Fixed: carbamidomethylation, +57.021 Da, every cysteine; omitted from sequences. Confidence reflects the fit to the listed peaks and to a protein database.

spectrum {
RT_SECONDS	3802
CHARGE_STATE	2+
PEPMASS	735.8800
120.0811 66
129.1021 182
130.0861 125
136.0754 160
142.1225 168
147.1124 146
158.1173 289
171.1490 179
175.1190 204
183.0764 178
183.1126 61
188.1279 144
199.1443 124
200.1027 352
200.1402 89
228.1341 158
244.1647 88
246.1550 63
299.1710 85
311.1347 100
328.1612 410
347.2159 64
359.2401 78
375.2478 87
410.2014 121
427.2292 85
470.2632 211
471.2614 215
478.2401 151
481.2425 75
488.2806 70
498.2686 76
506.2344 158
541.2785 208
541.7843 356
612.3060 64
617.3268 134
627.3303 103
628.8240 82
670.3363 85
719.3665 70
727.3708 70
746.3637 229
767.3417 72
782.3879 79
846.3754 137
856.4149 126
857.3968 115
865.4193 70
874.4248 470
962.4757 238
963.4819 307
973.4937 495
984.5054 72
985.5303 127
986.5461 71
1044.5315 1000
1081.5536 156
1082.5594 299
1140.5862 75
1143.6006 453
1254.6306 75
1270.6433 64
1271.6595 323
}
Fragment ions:
y1+: 175.1190
b2-NH3+: 183.0764
b2+: 200.1027
int(QV-CO): 200.1402
int(QV): 228.1341
y2+: 246.1550
int(QVA): 299.1710
b3-NH3+: 311.1347
b3+: 328.1612
y3+: 359.2401
b4-NH3+: 410.2014
b4+: 427.2292
y8-H2O++: 478.2401
b5-NH3+: 481.2425
y4+: 488.2806
b5+: 498.2686
y5+: 617.3268
y11-H2O++: 627.3303
prec-NH3++: 727.3708
y6+: 746.3637
y7-H2O+: 856.4149
y7-NH3+: 857.3968
y7+: 874.4248
y8+: 973.4937
y9+: 1044.5315
y10+: 1143.6006
y11-NH3+: 1254.6306
y11+: 1271.6595
Rank 1: AQQVAVQEQ[Deamidated]EIAR - firm, 99%
Molecular formula: C61H103N19O23; Monoisotopic mass: 1469.7474 Da; Mass error: -1.3 ppm; Share of listed intensity explained: 54%; Bond coverage: 11 of 12; Source protein: Flotillin-1 (FLOT1, O75955); Taxon: Homo sapiens; Measured neutral mass: 1469.745 Da; Stretches of unproven order: A1-Q2

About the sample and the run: The sample analysed here came from Homo sapiens. Conditions of this sample: run type: fraction series; strain: HEK293; material: cells; dose: 250 µg peptide; fraction: 03. Proteolysis was carried out with trypsin. Fragmentation type: HCD.